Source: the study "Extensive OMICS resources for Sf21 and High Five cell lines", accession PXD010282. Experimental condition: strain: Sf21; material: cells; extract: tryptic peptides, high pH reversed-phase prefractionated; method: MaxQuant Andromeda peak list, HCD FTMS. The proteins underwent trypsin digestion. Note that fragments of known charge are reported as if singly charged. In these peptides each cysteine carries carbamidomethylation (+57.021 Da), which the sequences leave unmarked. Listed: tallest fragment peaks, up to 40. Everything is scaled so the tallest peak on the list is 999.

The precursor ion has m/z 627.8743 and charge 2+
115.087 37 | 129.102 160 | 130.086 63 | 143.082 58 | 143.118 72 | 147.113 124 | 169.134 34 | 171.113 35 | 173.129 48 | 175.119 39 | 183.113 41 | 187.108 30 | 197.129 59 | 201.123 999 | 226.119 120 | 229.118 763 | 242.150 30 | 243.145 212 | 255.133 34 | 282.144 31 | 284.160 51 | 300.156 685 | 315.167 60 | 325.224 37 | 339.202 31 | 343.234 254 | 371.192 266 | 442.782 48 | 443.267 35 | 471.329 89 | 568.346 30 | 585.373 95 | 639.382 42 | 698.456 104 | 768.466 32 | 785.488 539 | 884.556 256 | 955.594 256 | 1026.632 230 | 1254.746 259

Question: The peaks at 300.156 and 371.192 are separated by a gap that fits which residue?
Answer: A gap of 71.036 fits alanine (A), residue mass 71.037.

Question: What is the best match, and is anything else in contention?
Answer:
1. DLAAVSLNKPVK (secure)

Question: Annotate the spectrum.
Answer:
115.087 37 internal AA-CO | 129.102 160 y1-H2O | 130.086 63 y1-NH3 | 143.082 58 internal AA | 143.118 72 internal AV-CO | 147.113 124 y1 | 169.134 34 internal PV-CO | 171.113 35 internal AV | 173.129 48 ? | 175.119 39 ? | 183.113 41 ? | 187.108 30 internal VS | 197.129 59 internal PV | 201.123 999 a2 | 226.119 120 ? | 229.118 763 b2 | 242.150 30 internal AAV | 243.145 212 internal NK | 255.133 34 ? | 282.144 31 b3-H2O | 284.160 51 ? | 300.156 685 b3 | 315.167 60 internal SLN | 325.224 37 y3-H2O | 339.202 31 ? | 343.234 254 y3 | 371.192 266 b4 | 442.782 48 y8++ | 443.267 35 ? | 471.329 89 y4 | 568.346 30 y5-NH3 | 585.373 95 y5 | 639.382 42 ? | 698.456 104 y6 | 768.466 32 y7-NH3 | 785.488 539 y7 | 884.556 256 y8 | 955.594 256 y9 | 1026.632 230 y10 | 1254.746 259 parent